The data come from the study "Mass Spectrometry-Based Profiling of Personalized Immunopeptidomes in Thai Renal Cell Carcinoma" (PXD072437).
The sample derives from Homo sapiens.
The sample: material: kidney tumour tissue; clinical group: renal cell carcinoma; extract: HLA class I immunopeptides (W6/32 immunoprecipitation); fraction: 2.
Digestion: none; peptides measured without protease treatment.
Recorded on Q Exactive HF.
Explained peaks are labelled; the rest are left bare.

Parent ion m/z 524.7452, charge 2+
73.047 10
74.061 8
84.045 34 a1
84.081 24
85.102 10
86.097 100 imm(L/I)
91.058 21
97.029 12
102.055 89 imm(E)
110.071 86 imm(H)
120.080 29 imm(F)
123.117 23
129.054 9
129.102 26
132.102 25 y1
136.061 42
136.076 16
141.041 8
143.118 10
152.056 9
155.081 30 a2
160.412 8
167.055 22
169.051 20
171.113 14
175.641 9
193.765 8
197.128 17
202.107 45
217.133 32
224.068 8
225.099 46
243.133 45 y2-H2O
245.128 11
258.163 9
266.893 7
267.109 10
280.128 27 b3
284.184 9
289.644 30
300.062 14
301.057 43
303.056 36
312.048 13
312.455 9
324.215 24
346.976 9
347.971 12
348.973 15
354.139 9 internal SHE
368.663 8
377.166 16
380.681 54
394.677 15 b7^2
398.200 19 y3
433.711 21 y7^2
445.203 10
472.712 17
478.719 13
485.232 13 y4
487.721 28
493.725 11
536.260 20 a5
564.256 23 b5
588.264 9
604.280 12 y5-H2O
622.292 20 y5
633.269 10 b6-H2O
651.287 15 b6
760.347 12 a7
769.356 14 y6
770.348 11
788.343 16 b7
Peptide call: (-17.03)-QAPFHSHEL
Certainty: 0.99
Calculated mass: 1047.4774 Da; Error: -1.5 ppm; Matched intensity: 44%; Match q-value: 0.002; Protein match: Tensin-3 (TNS3, Q68CZ2); Precursor neutral mass: 1047.476 Da; Stretches of unproven order: Q1-A2